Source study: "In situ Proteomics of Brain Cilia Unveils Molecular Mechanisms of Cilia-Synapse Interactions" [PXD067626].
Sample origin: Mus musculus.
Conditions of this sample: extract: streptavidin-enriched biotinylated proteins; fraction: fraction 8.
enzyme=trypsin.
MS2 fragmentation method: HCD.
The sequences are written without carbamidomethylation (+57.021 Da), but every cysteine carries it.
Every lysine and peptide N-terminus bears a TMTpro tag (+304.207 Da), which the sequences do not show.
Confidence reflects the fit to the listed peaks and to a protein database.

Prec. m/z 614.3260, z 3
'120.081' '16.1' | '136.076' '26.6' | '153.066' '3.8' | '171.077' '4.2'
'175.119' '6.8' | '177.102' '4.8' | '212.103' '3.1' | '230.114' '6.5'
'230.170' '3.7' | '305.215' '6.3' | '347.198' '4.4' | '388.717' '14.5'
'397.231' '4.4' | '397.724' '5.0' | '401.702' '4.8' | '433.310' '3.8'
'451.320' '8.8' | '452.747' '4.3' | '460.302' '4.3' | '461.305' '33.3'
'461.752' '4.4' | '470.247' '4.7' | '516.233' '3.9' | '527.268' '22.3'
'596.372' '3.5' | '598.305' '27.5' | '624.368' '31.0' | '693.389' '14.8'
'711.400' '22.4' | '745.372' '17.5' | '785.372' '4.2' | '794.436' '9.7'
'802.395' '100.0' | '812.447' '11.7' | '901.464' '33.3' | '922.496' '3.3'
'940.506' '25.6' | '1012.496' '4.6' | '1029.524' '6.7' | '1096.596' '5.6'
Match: GVYSTQVGFAGGHTR
Est. probability: 99%
Elemental formula: C75[13C]7H126N22[15N]2O24; Calculated monoisotopic mass: 1839.9552 Da; Intensity explained: 87%; Bonds covered: 11 of 14; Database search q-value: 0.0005; Protein: Mitochondrial peptide methionine sulfoxide reductase (Msra, Q9D6Y7); Residues: 85-99; Species: Mus musculus; Precursor neutral mass: 1839.956 Da
Marked peaks:
'120.081' '16.1' (imm F) | '136.076' '26.6' (imm Y) | '153.066' '3.8' (none) | '171.077' '4.2' (none)
'175.119' '6.8' (y1) | '177.102' '4.8' (none) | '212.103' '3.1' (int(TQ-H2O)) | '230.114' '6.5' (int(TQ))
'230.170' '3.7' (none) | '305.215' '6.3' (intact tag) | '347.198' '4.4' (none) | '388.717' '14.5' (none)
'397.231' '4.4' (none) | '397.724' '5.0' (none) | '401.702' '4.8' (y8++) | '433.310' '3.8' (a2)
'451.320' '8.8' (none) | '452.747' '4.3' (none) | '460.302' '4.3' (none) | '461.305' '33.3' (b2)
'461.752' '4.4' (none) | '470.247' '4.7' (y4) | '516.233' '3.9' (none) | '527.268' '22.3' (y5)
'596.372' '3.5' (a3) | '598.305' '27.5' (y6) | '624.368' '31.0' (b3) | '693.389' '14.8' (b4-H2O)
'711.400' '22.4' (b4) | '745.372' '17.5' (y7) | '785.372' '4.2' (y8-NH3) | '794.436' '9.7' (b5-H2O)
'802.395' '100.0' (y8) | '812.447' '11.7' (b5) | '901.464' '33.3' (y9) | '922.496' '3.3' (b6-H2O)
'940.506' '25.6' (b6) | '1012.496' '4.6' (y10-NH3) | '1029.524' '6.7' (y10) | '1096.596' '5.6' (b8)